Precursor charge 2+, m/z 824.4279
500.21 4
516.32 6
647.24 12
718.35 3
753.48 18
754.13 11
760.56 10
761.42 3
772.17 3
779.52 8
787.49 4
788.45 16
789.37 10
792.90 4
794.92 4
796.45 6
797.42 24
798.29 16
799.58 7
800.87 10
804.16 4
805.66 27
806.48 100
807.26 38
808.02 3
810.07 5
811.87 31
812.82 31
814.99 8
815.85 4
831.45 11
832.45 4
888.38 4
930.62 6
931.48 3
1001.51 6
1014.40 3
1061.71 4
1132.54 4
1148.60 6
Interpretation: LADAESMVALMDLLR 0.99
Molecular formula: C70H122N18O23S2 | Calculated monoisotopic mass: 1646.8372 Da | Share of listed intensity explained: 18% | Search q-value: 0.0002 | Observed mass: 1646.841 Da
Fragment annotation: 516.32: y4; 647.24: y5; 760.56: y6; 831.45: y7; 930.62: y8; 1061.71: y9; 1148.60: y10; 500.21: b5; 718.35: b7; 888.38: b9; 1001.51: b10; 1132.54: b11; 761.42: y6 isotope; 832.45: y7 isotope; 931.48: y8 isotope

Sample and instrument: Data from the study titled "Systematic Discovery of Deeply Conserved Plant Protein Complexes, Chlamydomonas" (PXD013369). The sample was taken from Chlamydomonas reinhardtii. Sample conditions: run type: fraction series; strain: UTEX 2337 (cell wall-less); material: whole cells; extract: nuclear extract (CelLytic PN kit); method: size exclusion fractionation (BioSep-SEC-s4000), Orbitrap Fusion; fraction: 14. Peptides were generated by digestion with trypsin. Fragment m/z values are accurate only to about 0.5.